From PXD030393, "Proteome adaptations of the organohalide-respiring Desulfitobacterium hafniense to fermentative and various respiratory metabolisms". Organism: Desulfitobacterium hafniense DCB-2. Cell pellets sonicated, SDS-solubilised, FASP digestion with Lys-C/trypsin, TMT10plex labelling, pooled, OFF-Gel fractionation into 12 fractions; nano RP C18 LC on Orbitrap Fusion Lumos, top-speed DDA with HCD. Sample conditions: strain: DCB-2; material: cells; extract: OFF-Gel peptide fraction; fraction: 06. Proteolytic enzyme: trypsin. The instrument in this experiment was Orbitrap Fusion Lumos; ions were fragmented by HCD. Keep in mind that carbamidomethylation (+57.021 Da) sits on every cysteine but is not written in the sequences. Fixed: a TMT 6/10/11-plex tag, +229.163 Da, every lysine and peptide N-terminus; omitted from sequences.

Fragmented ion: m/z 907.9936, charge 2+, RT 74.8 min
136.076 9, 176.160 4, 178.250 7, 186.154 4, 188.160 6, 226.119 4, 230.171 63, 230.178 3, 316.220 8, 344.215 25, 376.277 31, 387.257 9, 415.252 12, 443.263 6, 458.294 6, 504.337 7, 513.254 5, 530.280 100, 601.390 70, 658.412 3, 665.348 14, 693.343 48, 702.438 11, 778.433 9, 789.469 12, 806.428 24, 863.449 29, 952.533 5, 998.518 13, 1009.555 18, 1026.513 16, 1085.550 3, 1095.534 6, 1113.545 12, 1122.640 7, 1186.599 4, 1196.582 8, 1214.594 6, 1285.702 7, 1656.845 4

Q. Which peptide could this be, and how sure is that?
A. NADYIGYSTPQK
Probability correct: 99%

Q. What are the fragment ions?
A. b3+ (530.280); y3+ (601.390); cleaved tag (230.171); b4+ (693.343); y1+ (376.277); b6+ (863.449); b1+ (344.215); b5+ (806.428); y7+ (1009.555); b7+ (1026.513); a4+ (665.348); a7+ (998.518); b8+ (1113.545); y5+ (789.469); b2+ (415.252); y4+ (702.438); a5+ (778.433); Imm-Y (136.076); a2+ (387.257); a1+ (316.220); b9-H2O+ (1196.582); y9+ (1285.702); y8+ (1122.640); y2+ (504.337); b8-H2O+ (1095.534); b9+ (1214.594); y6+ (952.533); b3-NH3+ (513.254); a9+ (1186.599); int PQ (226.119); a8+ (1085.550)

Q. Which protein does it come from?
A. Extracellular solute-binding protein family 1 (Dhaf_2583, B8FVA1), residues 289 to 300.

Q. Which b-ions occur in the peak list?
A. b1, b2, b3, b4, b5, b6, b7, b8 and b9.

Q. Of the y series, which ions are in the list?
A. y1, y2, y3, y4, y5, y6, y7, y8 and y9.